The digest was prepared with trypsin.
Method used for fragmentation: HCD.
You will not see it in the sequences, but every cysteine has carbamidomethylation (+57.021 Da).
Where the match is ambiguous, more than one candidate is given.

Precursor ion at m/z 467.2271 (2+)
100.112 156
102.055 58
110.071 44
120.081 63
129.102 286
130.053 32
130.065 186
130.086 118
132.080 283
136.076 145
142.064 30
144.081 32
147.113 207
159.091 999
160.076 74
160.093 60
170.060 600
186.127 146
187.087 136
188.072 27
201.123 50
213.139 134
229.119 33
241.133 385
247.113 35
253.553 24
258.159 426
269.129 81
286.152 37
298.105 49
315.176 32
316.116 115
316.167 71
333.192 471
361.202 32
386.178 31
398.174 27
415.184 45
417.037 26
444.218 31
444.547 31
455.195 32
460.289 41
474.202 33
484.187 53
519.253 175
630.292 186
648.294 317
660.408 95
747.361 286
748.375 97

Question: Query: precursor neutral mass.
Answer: Taking the proton mass 1.00728 off the m/z and then multiplying by 2 gives 932.440 Da.

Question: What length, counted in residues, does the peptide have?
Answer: The peptide has 7 residues.

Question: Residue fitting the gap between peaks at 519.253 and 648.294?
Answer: The gap equals 129.041 and corresponds to glutamate (E), which has a residue mass of 129.043.

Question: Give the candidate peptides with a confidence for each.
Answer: WVEGEWK [0.99]

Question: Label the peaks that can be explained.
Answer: y1 (147.11), y2 (333.19), y4 (519.25), y5 (648.29), y6 (747.36), b2 (286.15), y1-H2O (129.10), y1-NH3 (130.09), y2-NH3 (316.17), y3-H2O (444.22), y5-H2O (630.29), a2 (258.16), int. VE-CO (201.12), int. VE (229.12), Imm-E (102.06), Imm-W (159.09), Imm-W+i (160.09)

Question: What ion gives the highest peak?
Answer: That's Imm-W at m/z 159.091, in other words the immonium ion of tryptophan.